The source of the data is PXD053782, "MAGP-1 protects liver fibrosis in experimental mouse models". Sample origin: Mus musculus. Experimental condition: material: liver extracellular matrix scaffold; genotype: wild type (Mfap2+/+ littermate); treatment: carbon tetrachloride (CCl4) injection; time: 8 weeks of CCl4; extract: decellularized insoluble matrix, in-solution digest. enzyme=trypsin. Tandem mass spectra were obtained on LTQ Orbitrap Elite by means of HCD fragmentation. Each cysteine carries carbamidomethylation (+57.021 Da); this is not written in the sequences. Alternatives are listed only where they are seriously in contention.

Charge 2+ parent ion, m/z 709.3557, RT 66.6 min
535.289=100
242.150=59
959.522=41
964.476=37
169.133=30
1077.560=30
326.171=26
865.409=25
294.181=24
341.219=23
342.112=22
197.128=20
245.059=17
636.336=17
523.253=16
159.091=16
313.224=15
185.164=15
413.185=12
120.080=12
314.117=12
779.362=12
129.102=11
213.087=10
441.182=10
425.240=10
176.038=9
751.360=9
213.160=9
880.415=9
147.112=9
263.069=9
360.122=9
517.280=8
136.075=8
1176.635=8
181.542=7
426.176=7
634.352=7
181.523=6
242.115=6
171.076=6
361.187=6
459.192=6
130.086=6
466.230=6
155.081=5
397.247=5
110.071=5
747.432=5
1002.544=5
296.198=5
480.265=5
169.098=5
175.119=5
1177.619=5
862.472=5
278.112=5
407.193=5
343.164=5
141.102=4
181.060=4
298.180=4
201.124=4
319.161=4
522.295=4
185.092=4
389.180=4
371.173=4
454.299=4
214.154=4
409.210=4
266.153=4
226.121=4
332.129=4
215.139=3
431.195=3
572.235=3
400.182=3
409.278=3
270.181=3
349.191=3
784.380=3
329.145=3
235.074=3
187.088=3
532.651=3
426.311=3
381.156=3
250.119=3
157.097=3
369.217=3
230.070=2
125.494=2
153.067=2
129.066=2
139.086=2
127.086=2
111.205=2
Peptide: [Formyl]-M[Oxidation]SPVPDLVPGSFK
Probability correct: 0.45
Runners-up: M[Oxidation]S[Formyl]PVPDLVPGSFK (prob. 0.45)
Same sequence; the site is what is uncertain.
Marked peaks for the first candidate:
120.080,F immonium
129.102,y(1)-H2O
130.086,y(1)-NH3
147.112,y(1)
176.038,b(1)
235.074,a(2)
242.115,internal PGS
245.059,b(2)-H2O
263.069,b(2)
294.181,y(2)
326.171,internal PDL
332.129,a(3)
342.112,b(3)-H2O
360.122,b(3)
389.180,internal PGSF
409.210,internal PVPD
425.240,internal VPDL
431.195,a(4)
441.182,b(4)-H2O
459.192,b(4)
480.265,y(9)^2+
517.280,y(5)-H2O
522.295,internal PVPDL
535.289,y(5)
634.352,y(6)
747.432,y(7)
862.472,y(8)
865.409,b(8)-H2O
959.522,y(9)